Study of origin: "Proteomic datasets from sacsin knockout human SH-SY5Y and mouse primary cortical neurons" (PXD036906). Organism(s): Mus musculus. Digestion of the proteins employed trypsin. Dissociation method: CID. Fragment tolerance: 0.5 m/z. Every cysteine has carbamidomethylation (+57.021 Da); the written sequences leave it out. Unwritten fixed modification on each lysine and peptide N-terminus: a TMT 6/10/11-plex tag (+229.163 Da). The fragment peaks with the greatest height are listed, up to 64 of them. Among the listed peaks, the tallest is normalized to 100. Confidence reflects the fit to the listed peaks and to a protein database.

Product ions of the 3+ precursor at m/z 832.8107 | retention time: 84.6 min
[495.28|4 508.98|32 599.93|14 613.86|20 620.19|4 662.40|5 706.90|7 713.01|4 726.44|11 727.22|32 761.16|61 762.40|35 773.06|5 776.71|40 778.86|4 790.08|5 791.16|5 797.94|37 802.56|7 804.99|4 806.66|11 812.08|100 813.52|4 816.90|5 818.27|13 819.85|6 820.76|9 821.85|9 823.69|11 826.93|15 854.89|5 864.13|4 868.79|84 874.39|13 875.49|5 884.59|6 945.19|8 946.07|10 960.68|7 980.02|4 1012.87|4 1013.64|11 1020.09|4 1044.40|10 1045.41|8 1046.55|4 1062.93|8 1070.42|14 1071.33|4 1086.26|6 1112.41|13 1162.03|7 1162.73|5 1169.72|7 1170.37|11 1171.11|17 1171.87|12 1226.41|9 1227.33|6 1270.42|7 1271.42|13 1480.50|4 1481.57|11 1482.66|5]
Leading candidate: QLYRPEPLPEVALPGSFVVR
Assignment confidence: 0.99
Mass error: -0.0 ppm
Share of listed intensity explained: 54%
Bonds covered: 11 of 19
Protein: Protocadherin-16 (Dchs1, E9PVD3)
Location: 469-488
Taxon: Mus musculus
What each peak is:
b6^2+ 508.98
b8^2+ 613.86
b9^2+ 662.40
b10^2+ 727.22
y7 761.16
b11^2+ 776.71
b12^2+ 812.08
precursor-H2O^3+ 826.93
b13^2+ 868.79
y8 874.39
y8 isotope 875.49
y18^2+ 1013.64
y10 1044.40
y10 isotope 1045.41
b17^2+ 1062.93
y19^2+ 1070.42
b18^2+ 1112.41